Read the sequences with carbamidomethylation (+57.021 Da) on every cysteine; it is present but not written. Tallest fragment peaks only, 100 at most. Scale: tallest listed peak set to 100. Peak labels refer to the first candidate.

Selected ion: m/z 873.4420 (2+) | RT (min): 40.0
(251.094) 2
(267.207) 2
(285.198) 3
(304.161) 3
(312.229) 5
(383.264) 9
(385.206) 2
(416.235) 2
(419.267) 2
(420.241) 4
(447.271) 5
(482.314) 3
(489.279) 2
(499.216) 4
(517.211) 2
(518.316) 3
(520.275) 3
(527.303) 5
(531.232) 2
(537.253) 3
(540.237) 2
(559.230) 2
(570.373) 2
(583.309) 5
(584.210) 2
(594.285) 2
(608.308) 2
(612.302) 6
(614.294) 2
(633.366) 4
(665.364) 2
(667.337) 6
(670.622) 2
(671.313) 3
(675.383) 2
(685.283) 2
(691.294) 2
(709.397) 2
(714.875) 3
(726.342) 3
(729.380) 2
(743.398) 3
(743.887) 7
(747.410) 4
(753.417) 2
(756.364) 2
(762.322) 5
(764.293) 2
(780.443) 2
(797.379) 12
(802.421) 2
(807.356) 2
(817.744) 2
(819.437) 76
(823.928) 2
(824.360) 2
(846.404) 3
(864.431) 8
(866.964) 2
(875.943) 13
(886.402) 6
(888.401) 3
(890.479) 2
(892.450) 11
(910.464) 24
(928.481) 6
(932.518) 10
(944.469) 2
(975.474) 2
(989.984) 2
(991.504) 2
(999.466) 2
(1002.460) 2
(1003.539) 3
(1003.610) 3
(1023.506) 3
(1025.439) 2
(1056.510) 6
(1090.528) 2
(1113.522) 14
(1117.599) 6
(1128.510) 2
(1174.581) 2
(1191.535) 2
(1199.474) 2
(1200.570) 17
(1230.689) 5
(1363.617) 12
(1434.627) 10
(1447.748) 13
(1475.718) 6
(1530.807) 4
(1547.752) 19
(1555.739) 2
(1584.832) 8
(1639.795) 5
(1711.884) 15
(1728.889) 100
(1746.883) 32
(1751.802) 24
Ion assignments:
* 886.402 = y7
* 999.466 = y8
* 1056.510 = y9
* 1113.522 = y10
* 1200.570 = y11
* 1363.617 = y12
* 1547.752 = y14
* 823.928 = y15²⁺
* 312.229 = b3
* 383.264 = b4
* 633.366 = b6
* 747.410 = b8
* 729.380 = b8-H2O
* 864.431 = precursor-H2O²⁺
Candidates:
1. VVLAYSGGLDTSYCLK, 0.99
Elemental formula: C78H124N18O25S
Calculated mass: 1744.8706 Da
Neutral mass: 1744.869 Da

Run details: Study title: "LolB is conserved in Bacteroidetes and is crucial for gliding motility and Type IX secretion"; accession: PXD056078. Sample species: Flavobacterium johnsoniae. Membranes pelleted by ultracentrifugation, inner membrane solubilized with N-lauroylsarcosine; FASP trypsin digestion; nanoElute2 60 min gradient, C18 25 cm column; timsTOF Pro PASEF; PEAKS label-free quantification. The digest was prepared with trypsin. The peptides were measured on timsTOF Pro.